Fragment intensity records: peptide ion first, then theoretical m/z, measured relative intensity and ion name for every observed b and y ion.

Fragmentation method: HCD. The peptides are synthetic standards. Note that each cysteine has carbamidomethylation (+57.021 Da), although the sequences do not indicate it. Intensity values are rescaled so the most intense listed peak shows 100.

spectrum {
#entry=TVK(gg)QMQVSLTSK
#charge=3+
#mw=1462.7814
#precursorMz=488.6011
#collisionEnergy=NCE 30
|Ion m/z|int|annotation|
|---:|---:|---:|
|147.113|30|y1|
|201.123|47|b2|
|234.145|26|y2|
|268.158|2|y5 2+|
|286.164|4|b4 2+|
|317.692|2|y6 2+|
|335.193|36|y3|
|351.684|8|b5 2+|
|415.713|4|b6 2+|
|443.261|9|b3|
|447.242|2|y8 2+|
|448.277|21|y4|
|535.309|100|y5|
|571.320|14|b4|
|615.829|2|b10 2+|
|632.340|39|y10 2+|
|634.377|94|y6|
|702.360|11|b5|
|762.436|21|y7|
|830.419|9|b6|
|893.476|18|y8|
|1021.535|5|y9|
}

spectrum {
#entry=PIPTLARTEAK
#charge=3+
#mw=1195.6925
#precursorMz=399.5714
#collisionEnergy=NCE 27
|Ion m/z|int|annotation|
|---:|---:|---:|
|147.113|4|y1|
|211.144|11|b2|
|218.150|9|y2|
|394.735|2|y7 2+|
|445.259|5|y8 2+|
|493.785|100|y9 2+|
|550.327|3|y10 2+|
|675.378|4|y6|
|788.462|8|y7|
|889.510|8|y8|
}

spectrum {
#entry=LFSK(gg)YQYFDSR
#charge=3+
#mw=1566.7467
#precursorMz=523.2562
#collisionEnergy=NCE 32
|Ion m/z|int|annotation|
|---:|---:|---:|
|175.119|5|y1|
|261.160|20|b2|
|262.151|100|y2|
|262.627|3|y4 2+|
|344.158|2|y5 2+|
|348.192|2|b3|
|377.178|34|y3|
|524.246|61|y4|
|590.330|2|b4|
|610.788|5|y8 2+|
|654.304|9|y9 2+|
|687.310|85|y5|
|697.325|2|b10 2+|
|727.839|4|y10 2+|
|753.393|5|b5|
|815.368|31|y6|
|881.452|5|b6|
|978.432|61|y7|
|1044.515|1|b7|
|1220.569|1|y8|
|1307.601|1|y9|
}

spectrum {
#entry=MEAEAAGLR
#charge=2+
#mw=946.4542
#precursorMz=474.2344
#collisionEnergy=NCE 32
|Ion m/z|int|annotation|
|---:|---:|---:|
|175.119|9|y1|
|261.090|42|b2|
|288.203|1|y2|
|332.127|12|b3|
|345.224|11|y3|
|416.262|18|y4|
|461.170|1|b4|
|487.299|41|y5|
|616.341|28|y6|
|687.378|100|y7|
|816.421|31|y8|
}

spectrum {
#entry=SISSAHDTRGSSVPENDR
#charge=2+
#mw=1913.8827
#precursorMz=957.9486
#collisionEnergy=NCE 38
|Ion m/z|int|annotation|
|---:|---:|---:|
|175.119|84|y1|
|201.123|10|b2|
|290.146|4|y2|
|375.187|3|b4|
|404.189|29|y3|
|583.283|6|b6|
|609.297|100|y11 2+|
|630.284|48|y5|
|698.310|27|b7|
|729.353|5|y6|
|735.340|5|y13 2+|
|770.859|5|y14 2+|
|814.375|5|y15 2+|
|816.385|4|y7|
|903.417|4|y8|
|960.438|20|y9|
|1099.513|4|b11|
|1285.613|11|b13|
|1511.708|6|b15|
}

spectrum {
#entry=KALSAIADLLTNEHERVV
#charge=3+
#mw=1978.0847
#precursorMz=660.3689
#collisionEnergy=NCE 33
|Ion m/z|int|annotation|
|---:|---:|---:|
|118.086|37|y1|
|200.139|34|b2|
|217.155|6|y2|
|313.223|34|b3|
|320.182|31|y5 2+|
|373.256|37|y3|
|384.704|6|y6 2+|
|385.724|11|b8 2+|
|400.255|11|b4|
|441.725|20|y7 2+|
|442.266|9|b9 2+|
|471.293|34|b5|
|492.249|51|y8 2+|
|498.808|3|b10 2+|
|502.298|46|y4|
|548.791|26|y9 2+|
|584.377|26|b6|
|605.333|34|y10 2+|
|639.357|80|y5|
|662.846|17|y11 2+|
|698.365|40|y12 2+|
|739.404|6|b14 2+|
|754.907|34|y13 2+|
|768.400|31|y6|
|770.441|80|b8|
|790.426|23|y14 2+|
|833.942|43|y15 2+|
|881.976|11|b16 2+|
|882.443|74|y7|
|883.525|49|b9|
|890.484|37|y16 2+|
|926.002|23|y17 2+|
|983.490|100|y8|
|996.609|17|b10|
|1096.575|34|y9|
|1209.659|11|y10|
|1324.686|14|y11|
|1395.723|11|y12|
}

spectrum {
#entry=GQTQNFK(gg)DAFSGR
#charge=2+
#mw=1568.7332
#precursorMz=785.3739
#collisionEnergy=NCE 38
|Ion m/z|int|annotation|
|---:|---:|---:|
|175.119|31|y1|
|186.087|51|b2|
|232.140|17|y2|
|287.135|15|b3|
|319.172|35|y3|
|415.194|2|b4|
|447.725|2|y7 2+|
|466.241|30|y4|
|521.259|3|y8 2+|
|529.237|4|b5|
|537.278|100|y5|
|652.305|82|y6|
|894.443|44|y7|
|1041.511|42|y8|
|1155.554|47|y9|
|1283.613|11|y10|
|1384.660|14|y11|
}

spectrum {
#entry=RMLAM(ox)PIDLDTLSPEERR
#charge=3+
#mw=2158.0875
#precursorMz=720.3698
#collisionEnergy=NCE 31
|Ion m/z|int|annotation|
|---:|---:|---:|
|166.114|33|y2 2+|
|175.119|22|y1|
|230.635|17|y3 2+|
|331.220|11|y2|
|343.683|11|y5 2+|
|387.199|11|y6 2+|
|472.270|11|b4|
|494.265|100|y8 2+|
|608.320|61|y10 2+|
|619.305|22|b5|
|686.358|17|y5|
|770.902|11|y13 2+|
|773.390|11|y6|
|944.469|17|b8|
|1002.000|6|y17 2+|
|1172.580|11|b10|
}

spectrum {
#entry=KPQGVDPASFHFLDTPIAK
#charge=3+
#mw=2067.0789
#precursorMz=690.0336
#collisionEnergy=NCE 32
|Ion m/z|int|annotation|
|---:|---:|---:|
|147.113|57|y1|
|218.150|89|y2|
|226.155|34|b2|
|331.234|8|y3|
|354.214|21|b3|
|361.695|6|b7 2+|
|397.214|2|b8 2+|
|411.235|4|b4|
|428.287|53|y4|
|440.730|4|b9 2+|
|510.303|11|b5|
|514.264|2|b10 2+|
|521.290|49|y9 2+|
|529.334|64|y5|
|582.793|58|b11 2+|
|594.824|9|y10 2+|
|625.330|100|b6|
|638.340|11|y11 2+|
|644.361|26|y6|
|656.328|36|b12 2+|
|673.859|4|y12 2+|
|712.870|23|b13 2+|
|722.383|96|b7|
|757.445|49|y7|
|770.383|57|b14 2+|
|779.899|11|y14 2+|
|793.420|11|b8|
|820.907|62|b15 2+|
|857.944|23|y16 2+|
|869.433|13|b16 2+|
|880.452|19|b9|
|904.514|83|y8|
|921.973|4|y17 2+|
|925.975|15|b17 2+|
|961.494|9|b18 2+|
|970.499|17|y18 2+|
|1027.521|58|b10|
|1041.573|25|y9|
|1164.580|6|b11|
|1188.641|6|y10|
|1275.673|6|y11|
|1443.763|11|y13|
|1558.790|4|y14|
}

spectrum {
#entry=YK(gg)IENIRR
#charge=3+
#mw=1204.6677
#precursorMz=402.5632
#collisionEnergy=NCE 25
|Ion m/z|int|annotation|
|---:|---:|---:|
|136.074|21|immonium Y|
|175.119|4|y1|
|279.677|5|y4 2+|
|344.198|8|y5 2+|
|400.741|100|y6 2+|
|406.208|3|b2|
|516.285|1|b7 2+|
|521.809|40|y7 2+|
}

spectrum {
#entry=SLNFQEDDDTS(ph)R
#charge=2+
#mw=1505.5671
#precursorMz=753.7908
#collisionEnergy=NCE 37
|Ion m/z|int|annotation|
|---:|---:|---:|
|175.119|42|y1|
|201.123|100|b2|
|315.166|57|b3|
|443.165|9|y3|
|462.235|15|b4|
|558.192|8|y4|
|917.288|9|y7|
}

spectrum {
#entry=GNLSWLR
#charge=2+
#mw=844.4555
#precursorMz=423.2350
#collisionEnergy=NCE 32
|Ion m/z|int|annotation|
|---:|---:|---:|
|172.072|55|b2|
|175.119|42|y1|
|285.156|4|b3|
|288.203|21|y2|
|474.282|67|y3|
|561.314|100|y4|
|674.398|41|y5|
}